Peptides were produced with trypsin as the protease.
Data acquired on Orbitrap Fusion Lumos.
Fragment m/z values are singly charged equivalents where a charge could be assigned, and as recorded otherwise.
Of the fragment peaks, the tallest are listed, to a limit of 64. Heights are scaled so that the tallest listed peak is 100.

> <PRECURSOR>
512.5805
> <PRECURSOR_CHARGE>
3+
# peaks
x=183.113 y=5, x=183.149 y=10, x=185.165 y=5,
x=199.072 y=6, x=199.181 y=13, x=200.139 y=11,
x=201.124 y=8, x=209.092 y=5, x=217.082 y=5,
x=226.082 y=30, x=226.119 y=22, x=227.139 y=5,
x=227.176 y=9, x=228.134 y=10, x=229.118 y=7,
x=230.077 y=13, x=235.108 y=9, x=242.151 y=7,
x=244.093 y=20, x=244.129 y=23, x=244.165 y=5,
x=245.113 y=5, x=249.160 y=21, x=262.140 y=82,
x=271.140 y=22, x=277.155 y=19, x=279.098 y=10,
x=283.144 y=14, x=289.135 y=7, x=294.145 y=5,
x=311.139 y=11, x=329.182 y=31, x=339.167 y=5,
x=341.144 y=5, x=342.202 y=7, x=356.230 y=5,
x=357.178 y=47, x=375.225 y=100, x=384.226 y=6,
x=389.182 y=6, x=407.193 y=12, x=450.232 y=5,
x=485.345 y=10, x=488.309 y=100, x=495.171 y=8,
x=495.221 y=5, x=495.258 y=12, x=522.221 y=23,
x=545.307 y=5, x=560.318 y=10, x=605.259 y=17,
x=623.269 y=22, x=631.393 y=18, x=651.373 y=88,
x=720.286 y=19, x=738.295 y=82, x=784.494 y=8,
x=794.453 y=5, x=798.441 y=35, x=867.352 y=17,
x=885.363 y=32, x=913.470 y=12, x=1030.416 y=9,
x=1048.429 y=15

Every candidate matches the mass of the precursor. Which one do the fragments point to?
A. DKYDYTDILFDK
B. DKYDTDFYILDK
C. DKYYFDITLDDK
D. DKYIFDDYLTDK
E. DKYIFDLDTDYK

Pick B, DKYDTDFYILDK. Per candidate, the matched b and y ions number 4 for A, 13 for B, 3 for C, 3 for D and 2 for E.

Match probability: 99%
Assigned peaks: 488.309 y4+, 375.225 y3+, 651.373 y5+, 738.295 b6+, 262.140 y2+, 798.441 y6+, 885.363 b7+, 522.221 b4+, 244.129 b2+, 226.119 b2-H2O+, 623.269 b5+, 249.160 internal YI-CO, 720.286 b6-H2O+, 277.155 internal YI, 605.259 b5-H2O+, 867.352 b7-H2O+, 1048.429 b8+, 283.144 internal FY-CO, 199.181 internal IL-CO, 407.193 b3+, 913.470 y7+, 311.139 internal FY, 279.098 internal YD, 1030.416 b8-H2O+, 227.176 internal IL, 201.124 internal LD-CO, 495.171 internal YDTD, 229.118 internal LD, 342.202 internal ILD, 199.072 internal DT-H2O, 389.182 b3-H2O+, 245.113 y2-NH3+, 217.082 internal DT